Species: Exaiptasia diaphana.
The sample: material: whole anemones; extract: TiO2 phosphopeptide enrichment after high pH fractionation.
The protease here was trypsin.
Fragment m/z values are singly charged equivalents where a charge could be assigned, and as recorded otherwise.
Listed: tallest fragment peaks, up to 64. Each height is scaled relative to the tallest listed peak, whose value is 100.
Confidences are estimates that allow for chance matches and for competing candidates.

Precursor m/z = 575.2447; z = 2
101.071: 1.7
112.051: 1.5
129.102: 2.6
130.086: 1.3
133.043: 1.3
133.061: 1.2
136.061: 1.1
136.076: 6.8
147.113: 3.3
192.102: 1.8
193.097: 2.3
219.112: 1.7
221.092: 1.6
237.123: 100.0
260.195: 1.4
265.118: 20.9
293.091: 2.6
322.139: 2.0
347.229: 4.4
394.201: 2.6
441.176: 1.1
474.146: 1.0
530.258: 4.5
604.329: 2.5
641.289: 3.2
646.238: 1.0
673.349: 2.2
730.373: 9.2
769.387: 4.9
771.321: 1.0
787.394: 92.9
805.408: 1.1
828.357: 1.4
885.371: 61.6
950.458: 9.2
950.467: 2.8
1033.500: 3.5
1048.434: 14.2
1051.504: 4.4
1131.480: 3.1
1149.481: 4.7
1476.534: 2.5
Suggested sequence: TYGGS(ph)QESLK
Estimated probability: 99%
Modified residues: phosphorylation on S5
Calculated monoisotopic mass: 1148.4751 Da
Error: -0.2 ppm
Organism: Exaiptasia diaphana
Neutral mass: 1148.475 Da
Order taken from the database: Q6-E7
Interpreted peaks:
imm Q 101.07
y1-H2O 129.10
y1-NH3 130.09
imm Y 136.08
y1 147.11
YG-CO internal 193.10
YG internal 221.09
a2 237.12
y2 260.20
b2 265.12
b3 322.14
y3 347.23
y8-H3PO4^2 394.20
y5 604.33
y6-H3PO4 673.35
y7-H3PO4 730.37
y6 771.32
y8-H3PO4 787.39
y7 828.36
y8 885.37
y9-H3PO4 950.46
y9 1048.43
parent 1149.48